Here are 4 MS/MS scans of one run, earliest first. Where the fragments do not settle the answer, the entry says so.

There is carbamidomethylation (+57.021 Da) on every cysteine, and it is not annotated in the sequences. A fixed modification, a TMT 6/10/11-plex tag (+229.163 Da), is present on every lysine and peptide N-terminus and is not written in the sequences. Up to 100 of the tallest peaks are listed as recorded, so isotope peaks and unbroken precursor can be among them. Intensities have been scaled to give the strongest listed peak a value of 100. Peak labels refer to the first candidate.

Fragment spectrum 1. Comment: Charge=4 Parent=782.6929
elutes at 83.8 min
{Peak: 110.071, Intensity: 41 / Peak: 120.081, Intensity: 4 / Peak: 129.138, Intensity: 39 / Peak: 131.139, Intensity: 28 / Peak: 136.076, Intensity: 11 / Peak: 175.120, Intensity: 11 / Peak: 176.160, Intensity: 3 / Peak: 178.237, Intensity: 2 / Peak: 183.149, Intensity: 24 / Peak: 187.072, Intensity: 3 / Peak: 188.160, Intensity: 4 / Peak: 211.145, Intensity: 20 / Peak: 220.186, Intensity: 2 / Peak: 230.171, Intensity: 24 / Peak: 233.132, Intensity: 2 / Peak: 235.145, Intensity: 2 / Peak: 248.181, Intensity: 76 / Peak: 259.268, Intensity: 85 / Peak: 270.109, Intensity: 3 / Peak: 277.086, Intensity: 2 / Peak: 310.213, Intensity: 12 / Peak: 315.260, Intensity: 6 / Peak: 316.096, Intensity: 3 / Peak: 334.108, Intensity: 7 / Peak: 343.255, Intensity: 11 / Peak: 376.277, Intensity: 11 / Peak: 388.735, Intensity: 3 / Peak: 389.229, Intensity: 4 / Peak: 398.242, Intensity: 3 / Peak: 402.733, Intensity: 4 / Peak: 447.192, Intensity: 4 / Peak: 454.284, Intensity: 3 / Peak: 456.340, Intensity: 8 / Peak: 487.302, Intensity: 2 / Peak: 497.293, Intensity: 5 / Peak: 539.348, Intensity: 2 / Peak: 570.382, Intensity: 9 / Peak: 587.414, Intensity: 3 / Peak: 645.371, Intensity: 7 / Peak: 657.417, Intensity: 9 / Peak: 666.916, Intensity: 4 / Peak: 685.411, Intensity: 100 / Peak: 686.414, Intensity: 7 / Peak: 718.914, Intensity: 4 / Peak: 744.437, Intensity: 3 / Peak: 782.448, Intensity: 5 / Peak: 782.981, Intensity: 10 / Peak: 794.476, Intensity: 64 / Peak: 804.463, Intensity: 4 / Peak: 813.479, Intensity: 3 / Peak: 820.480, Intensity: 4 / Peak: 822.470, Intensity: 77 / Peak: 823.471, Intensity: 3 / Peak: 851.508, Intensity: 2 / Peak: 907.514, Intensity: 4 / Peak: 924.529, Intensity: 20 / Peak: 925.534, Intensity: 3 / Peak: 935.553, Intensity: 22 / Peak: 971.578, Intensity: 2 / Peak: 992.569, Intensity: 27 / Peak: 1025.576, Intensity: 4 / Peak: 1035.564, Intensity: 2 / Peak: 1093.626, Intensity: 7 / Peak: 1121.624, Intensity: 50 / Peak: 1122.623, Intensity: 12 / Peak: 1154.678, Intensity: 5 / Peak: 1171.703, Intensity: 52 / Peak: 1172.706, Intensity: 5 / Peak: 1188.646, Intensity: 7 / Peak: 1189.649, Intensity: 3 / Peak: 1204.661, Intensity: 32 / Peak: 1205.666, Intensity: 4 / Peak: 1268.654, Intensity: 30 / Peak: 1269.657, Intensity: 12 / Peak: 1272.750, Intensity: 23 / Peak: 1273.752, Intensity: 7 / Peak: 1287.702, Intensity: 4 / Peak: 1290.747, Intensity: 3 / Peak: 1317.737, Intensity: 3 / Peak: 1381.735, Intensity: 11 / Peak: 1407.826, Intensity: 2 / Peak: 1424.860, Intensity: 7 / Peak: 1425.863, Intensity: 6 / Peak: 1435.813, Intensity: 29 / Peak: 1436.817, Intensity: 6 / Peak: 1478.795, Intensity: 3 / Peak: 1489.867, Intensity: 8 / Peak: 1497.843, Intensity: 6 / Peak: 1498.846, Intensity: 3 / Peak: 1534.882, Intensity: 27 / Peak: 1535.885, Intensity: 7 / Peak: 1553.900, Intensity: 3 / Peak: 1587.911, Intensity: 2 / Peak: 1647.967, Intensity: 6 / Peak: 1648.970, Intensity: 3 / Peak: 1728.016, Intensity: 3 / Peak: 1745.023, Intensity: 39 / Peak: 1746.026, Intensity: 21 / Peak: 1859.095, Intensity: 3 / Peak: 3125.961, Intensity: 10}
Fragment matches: 175.12 (y1); 343.26 (b1); 456.34 (b2); 570.38 (b3); 685.41 (b4); 822.47 (b5); 935.55 (b6); 992.57 (b7); 1121.62 (b8); 1268.65 (b9); 1381.74 (b10); 1478.80 (b11); 1728.02 (y14-NH3); 804.46 (b5-H2O); 402.73 (b5-H2O²⁺); 1204.66 (b9-CH4SO); 1317.74 (b10-CH4SO); 315.26 (a1); 657.42 (a4); 794.48 (a5); 1093.63 (a8); 310.21 (int(PIV)); 316.10 (int(GEM(ox)-H2O)); 334.11 (int(GEM(ox))); 447.19 (int(LGEM(ox))); 110.07 (Imm-H); 136.08 (Imm-Y); 230.17 (whole tag); 129.14 (reporter ion); 131.14 (reporter ion); 686.41 (b4+i); 823.47 (b5+i); 1122.62 (b8+i); 1205.67 (b9-CH4SO+i); 1269.66 (b9+i)
Likeliest peptide: LLNDHLGEM(ox)LPIVYTPTVGTAIKR as its M+2 isotope (90%)
Mods: oxidation on M9; Monoisotopic mass: 3124.7724 Da; Measured neutral mass: 3126.742 Da (M+2 peak)

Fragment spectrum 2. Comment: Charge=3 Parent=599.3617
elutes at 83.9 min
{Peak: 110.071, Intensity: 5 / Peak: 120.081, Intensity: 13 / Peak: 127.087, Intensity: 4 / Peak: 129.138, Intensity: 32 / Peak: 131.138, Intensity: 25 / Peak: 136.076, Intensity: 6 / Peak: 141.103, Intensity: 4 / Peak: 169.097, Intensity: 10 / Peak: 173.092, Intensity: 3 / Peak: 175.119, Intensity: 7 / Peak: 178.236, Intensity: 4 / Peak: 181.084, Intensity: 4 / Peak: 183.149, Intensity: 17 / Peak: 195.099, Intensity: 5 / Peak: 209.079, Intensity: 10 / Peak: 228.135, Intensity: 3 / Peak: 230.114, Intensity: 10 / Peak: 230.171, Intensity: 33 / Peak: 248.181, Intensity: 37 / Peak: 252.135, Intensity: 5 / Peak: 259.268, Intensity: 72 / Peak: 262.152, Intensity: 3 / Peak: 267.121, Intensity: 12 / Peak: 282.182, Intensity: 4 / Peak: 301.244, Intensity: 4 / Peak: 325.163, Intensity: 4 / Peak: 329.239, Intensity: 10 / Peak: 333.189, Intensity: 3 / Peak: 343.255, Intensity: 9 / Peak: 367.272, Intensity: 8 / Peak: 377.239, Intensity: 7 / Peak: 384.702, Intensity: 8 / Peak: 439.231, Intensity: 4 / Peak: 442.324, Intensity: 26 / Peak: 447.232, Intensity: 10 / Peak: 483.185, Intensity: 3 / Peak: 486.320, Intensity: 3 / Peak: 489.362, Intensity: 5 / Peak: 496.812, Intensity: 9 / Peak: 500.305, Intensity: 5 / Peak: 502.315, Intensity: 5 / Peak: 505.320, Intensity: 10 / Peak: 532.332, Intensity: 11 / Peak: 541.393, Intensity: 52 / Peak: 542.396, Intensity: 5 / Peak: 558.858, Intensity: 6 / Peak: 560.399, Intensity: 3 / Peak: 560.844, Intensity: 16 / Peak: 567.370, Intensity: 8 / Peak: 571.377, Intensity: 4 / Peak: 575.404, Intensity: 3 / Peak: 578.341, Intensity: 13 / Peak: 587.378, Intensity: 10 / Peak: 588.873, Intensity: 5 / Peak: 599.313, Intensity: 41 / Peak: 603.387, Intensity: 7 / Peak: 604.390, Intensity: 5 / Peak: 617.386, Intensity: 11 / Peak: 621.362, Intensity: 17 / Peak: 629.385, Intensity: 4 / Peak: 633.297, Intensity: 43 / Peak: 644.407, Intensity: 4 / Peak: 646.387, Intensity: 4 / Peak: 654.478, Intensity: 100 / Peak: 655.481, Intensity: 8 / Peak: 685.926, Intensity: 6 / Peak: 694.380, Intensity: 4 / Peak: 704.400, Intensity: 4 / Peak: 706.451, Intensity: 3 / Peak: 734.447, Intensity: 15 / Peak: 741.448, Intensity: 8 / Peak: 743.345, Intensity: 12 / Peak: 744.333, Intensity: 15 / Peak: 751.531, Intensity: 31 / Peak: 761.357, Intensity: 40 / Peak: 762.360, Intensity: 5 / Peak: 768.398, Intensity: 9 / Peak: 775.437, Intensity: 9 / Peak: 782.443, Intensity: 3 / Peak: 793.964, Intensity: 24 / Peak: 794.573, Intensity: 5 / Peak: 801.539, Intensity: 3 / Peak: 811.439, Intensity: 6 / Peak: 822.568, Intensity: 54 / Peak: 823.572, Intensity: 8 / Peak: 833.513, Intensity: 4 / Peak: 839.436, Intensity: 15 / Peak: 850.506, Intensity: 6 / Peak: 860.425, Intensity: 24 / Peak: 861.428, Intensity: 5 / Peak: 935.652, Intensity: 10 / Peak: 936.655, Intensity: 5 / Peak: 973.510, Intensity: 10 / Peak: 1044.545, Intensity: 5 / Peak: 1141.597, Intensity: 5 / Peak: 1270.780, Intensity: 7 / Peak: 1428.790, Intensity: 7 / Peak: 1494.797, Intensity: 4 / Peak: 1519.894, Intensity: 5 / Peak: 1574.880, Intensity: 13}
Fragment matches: 175.12 (y1); 262.15 (y2); 333.19 (y3); 447.23 (y4); 633.30 (y6); 761.36 (y7); 860.43 (y8); 973.51 (y9); 1044.55 (y10); 1141.60 (y11); 329.24 (b1); 442.32 (b2); 541.39 (b3); 654.48 (b4); 751.53 (b5); 822.57 (b6); 935.65 (b7); 743.35 (y7-H2O); 744.33 (y7-NH3); 301.24 (a1); 794.57 (a6); 141.10 (int(PA-CO)); 169.10 (int(PA)); 228.14 (int(VQ)); 282.18 (int(LPA)); 230.17 (whole tag); 129.14 (reporter ion); 131.14 (reporter ion); 542.40 (b3+i); 655.48 (b4+i); 762.36 (y7+i); 823.57 (b6+i); 861.43 (y8+i); 936.66 (b7+i)
Likeliest peptide: VIVLPALVQGENASR as its M+1 isotope (99%)
Mods: only the fixed ones; Monoisotopic mass: 1794.0566 Da; Measured neutral mass: 1795.063 Da (M+1 peak)

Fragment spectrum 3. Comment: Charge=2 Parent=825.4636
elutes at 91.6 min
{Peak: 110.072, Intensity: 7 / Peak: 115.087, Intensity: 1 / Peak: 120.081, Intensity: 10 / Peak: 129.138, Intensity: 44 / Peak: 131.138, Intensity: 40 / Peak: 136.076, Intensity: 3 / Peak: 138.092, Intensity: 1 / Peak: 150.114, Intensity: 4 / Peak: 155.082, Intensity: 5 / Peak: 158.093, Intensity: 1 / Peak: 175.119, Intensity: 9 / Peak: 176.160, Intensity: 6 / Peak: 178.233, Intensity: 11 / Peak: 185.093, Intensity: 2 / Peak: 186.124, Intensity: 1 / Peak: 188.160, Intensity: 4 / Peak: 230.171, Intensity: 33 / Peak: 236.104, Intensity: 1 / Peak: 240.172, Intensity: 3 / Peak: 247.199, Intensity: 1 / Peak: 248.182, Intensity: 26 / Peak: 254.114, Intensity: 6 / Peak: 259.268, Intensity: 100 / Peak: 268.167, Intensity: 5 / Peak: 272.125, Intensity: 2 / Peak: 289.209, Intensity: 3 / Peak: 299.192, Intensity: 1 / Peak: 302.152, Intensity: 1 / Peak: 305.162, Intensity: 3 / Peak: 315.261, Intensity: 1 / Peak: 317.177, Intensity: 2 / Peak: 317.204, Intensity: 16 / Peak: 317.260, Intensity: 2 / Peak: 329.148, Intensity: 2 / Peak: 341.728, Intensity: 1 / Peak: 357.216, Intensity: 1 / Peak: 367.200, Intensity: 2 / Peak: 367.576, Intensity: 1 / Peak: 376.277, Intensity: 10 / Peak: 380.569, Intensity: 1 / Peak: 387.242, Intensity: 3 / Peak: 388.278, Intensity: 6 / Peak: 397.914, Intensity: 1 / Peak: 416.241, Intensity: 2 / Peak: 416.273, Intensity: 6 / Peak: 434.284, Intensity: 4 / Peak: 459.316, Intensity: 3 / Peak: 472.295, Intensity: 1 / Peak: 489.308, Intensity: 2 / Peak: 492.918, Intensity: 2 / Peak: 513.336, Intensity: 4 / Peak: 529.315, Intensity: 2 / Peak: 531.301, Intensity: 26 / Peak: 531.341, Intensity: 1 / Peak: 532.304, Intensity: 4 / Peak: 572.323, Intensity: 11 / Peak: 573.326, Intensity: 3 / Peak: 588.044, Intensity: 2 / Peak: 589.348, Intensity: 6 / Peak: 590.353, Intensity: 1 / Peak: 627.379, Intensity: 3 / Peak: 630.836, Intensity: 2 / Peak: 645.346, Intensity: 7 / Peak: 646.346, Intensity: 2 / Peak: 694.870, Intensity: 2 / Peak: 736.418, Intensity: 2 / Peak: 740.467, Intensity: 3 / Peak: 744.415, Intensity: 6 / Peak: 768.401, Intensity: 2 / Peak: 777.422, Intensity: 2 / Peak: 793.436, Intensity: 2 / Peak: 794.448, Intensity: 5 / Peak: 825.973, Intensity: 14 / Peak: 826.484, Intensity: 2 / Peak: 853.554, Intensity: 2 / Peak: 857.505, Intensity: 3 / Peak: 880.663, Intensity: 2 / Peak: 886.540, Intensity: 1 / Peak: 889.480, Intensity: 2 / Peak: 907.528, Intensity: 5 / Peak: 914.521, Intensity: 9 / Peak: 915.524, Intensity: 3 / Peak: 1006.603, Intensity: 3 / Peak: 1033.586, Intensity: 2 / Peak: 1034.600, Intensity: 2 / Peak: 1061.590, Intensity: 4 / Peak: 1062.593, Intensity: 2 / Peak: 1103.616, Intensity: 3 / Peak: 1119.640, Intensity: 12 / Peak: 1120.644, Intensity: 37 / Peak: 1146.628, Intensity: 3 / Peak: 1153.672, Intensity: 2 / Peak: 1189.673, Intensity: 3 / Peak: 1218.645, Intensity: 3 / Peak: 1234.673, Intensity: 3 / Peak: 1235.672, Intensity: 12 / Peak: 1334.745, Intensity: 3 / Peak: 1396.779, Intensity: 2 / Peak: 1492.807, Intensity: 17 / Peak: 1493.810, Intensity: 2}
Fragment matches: 175.12 (y1); 589.35 (y5); 736.42 (y6); 793.44 (y7); 1119.64 (y10); 1234.67 (y11); 317.20 (b1); 416.27 (b2); 531.30 (b3); 645.35 (b4); 744.42 (b5); 857.51 (b6); 914.52 (b7); 1061.59 (b8); 158.09 (y1-NH3); 305.16 (y2-NH3); 572.32 (y5-NH3); 289.21 (a1); 388.28 (a2); 268.17 (int(PGI)); 302.15 (int(GFP)); 329.15 (int(VN(deam)N)); 120.08 (Imm-F); 230.17 (whole tag); 129.14 (reporter ion); 131.14 (reporter ion); 532.30 (b3+i); 573.33 (y5-NH3+i); 590.35 (y5+i); 646.35 (b4+i); 915.52 (b7+i); 1062.59 (b8+i)
Likeliest peptide: SVN(deam)NVLGFPGIFR (99%)
Mods: deamidation on N3; Monoisotopic mass: 1648.9140 Da; Mass error: -0.8 ppm; Measured neutral mass: 1648.913 Da

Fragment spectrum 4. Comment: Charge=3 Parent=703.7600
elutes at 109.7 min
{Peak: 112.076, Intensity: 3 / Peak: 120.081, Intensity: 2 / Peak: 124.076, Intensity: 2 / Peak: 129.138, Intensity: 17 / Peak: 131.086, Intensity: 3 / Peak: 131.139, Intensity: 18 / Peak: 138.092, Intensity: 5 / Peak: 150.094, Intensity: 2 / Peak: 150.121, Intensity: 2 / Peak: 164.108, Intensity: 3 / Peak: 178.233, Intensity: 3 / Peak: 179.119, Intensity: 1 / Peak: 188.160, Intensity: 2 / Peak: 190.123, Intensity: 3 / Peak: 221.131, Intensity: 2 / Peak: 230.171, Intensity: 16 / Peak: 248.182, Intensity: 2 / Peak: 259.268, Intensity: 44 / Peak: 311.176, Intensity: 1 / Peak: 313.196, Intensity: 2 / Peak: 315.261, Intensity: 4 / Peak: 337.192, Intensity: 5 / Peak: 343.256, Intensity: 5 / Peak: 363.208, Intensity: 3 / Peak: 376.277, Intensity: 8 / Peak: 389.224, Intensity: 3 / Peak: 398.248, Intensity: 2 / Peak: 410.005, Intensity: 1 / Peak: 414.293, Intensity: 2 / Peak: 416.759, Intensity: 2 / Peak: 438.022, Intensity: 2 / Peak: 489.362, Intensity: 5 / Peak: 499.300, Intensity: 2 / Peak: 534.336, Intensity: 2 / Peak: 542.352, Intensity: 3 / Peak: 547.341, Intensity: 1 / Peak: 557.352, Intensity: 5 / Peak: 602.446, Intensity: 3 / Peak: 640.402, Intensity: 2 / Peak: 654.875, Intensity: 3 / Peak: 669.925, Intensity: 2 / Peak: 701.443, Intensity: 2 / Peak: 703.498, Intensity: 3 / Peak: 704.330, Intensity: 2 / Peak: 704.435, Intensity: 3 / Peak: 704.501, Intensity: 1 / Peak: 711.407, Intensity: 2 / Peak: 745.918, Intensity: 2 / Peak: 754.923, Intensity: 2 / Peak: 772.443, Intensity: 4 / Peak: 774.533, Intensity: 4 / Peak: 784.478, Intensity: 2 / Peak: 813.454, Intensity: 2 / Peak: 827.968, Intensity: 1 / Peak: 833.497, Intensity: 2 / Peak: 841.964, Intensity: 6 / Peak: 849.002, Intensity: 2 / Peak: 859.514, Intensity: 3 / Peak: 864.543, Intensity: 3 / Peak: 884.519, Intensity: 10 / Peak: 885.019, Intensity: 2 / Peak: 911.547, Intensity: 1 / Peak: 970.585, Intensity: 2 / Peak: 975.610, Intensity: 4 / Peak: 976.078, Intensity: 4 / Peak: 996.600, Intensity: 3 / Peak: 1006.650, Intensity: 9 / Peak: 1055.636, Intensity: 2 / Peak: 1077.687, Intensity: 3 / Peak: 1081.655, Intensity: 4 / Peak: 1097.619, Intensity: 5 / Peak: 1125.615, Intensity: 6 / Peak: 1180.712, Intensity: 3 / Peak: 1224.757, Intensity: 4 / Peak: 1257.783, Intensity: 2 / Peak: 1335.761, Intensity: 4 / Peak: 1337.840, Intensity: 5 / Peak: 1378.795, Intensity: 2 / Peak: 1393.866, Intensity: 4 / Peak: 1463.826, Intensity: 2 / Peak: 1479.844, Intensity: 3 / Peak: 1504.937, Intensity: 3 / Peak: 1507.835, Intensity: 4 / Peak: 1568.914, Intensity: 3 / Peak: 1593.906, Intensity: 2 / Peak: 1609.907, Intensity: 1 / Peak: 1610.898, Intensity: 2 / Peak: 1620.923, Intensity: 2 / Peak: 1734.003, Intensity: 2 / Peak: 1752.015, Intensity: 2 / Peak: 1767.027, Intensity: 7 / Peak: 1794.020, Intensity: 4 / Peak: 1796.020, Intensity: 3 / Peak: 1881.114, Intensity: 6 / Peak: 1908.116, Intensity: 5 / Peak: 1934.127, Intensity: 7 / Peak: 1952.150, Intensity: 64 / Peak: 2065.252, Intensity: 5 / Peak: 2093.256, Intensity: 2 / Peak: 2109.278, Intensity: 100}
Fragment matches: no ion series assigned
Likeliest peptide: no reliable match
Measured neutral mass: 2108.258 Da

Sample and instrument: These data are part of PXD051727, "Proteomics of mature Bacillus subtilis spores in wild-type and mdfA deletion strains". The sample under study is from Bacillus subtilis PY79. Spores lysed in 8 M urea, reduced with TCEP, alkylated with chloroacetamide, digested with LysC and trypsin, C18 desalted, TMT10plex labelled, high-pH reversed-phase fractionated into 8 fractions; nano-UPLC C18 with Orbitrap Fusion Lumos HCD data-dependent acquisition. Sample conditions: strain: PY79; material: mature spores; extract: high pH reversed-phase peptide fraction; fraction: 7. Proteolysis was carried out with trypsin.